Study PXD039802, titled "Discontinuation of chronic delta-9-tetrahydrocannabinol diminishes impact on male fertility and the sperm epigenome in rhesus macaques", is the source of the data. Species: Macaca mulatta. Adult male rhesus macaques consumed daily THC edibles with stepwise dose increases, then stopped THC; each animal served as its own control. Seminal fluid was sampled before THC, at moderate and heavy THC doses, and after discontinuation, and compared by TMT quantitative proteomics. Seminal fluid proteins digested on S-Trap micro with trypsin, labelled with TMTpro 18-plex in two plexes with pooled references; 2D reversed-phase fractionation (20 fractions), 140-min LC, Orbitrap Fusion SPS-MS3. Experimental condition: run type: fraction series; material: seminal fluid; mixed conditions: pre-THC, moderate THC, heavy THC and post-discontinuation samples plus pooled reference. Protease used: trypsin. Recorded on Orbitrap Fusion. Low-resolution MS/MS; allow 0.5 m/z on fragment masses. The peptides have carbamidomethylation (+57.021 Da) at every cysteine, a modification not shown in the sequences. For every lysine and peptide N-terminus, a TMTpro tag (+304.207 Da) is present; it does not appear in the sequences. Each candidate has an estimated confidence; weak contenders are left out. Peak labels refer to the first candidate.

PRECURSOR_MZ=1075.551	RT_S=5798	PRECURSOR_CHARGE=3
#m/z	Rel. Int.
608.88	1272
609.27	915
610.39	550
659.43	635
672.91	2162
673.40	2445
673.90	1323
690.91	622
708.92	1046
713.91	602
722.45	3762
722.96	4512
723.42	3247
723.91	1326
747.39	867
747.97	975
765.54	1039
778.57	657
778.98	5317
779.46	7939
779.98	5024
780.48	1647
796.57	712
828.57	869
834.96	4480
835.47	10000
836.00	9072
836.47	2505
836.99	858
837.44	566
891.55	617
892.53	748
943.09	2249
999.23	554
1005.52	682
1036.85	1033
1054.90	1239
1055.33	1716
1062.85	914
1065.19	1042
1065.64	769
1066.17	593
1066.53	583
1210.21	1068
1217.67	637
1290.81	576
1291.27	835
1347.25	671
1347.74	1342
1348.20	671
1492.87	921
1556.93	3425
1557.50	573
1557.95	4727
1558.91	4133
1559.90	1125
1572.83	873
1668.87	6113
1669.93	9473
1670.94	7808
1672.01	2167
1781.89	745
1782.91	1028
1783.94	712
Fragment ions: b8 2+ 608.88, b3 659.43, b9 2+ 672.91, b10 2+ 722.45, b4-H2O 778.57, b11 2+ 778.98, b4 796.57, y7-NH3 828.57, y14 2+ 834.96, y15 2+ 891.55, y18 2+ 1062.85, b11 1556.93, y14 1668.87, y15 1781.89
Sequence: LQIHSM[Oxidation]ADQVLPPGWQEEQAITWAR
Assignment confidence: fairly high
Formula: C138[13C]7H223N37[15N]2O42S
Theoretical neutral mass: 3223.6409 Da
Bond coverage: 7 of 24